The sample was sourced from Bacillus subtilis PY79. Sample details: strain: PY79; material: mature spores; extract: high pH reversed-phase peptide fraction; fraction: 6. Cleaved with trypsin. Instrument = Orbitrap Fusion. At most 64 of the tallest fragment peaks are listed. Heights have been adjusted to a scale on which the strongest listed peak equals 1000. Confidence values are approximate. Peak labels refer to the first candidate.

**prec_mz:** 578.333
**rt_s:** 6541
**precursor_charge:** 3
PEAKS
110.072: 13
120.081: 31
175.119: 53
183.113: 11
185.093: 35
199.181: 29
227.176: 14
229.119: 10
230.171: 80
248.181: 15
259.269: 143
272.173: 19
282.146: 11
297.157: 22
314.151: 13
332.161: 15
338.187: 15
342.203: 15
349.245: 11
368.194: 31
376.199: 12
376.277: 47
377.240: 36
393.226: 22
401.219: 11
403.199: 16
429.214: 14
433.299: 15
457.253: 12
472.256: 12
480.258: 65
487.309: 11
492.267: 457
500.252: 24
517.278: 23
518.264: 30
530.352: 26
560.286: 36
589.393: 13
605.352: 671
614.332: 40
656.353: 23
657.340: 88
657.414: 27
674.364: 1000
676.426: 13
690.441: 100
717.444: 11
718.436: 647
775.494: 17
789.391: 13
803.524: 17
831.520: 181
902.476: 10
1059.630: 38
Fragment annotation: {"Imm-F": 120.08, "y1": 175.12, "int. PS": 185.09, "int. LI-CO": 199.18, "int. LI": 227.18, "int. DL": 229.12, "tag ion": 230.17, "int. PPS": 282.15, "int. PSF-H2O": 314.15, "int. PSF": 332.16, "int. DLI": 342.20, "a1": 349.25, "y3-NH3": 376.20, "b1": 377.24, "y3": 393.23, "int. PSFA": 403.20, "int. PPSF": 429.21, "y4": 480.26, "b2": 492.27, "int. PPSFA": 500.25, "y5-NH3": 560.29, "b3": 605.35, "y6-H2O": 656.35, "y6-NH3": 657.34, "y6": 674.36, "a4": 690.44, "b4": 718.44, "y7": 789.39, "a5": 803.52, "b5": 831.52, "y8": 902.48, "b7": 1059.63}
Leading candidate: (tmt)-FDLIILDPPSFAR (prob. 99%)
Modifications: a TMT 6/10/11-plex tag on the N-terminus | Elemental formula: C80[13C]4H130N17[15N]O21 | Monoisotopic mass: 1731.9762 Da | Share of listed intensity explained: 87% | Cleavages seen: 10 of 12 | Source protein: Putative ribosomal RNA large subunit methyltransferase YwbD (ywbD, P39587) | Measured neutral mass: 1731.977 Da | Stretches of unproven order: F11-A12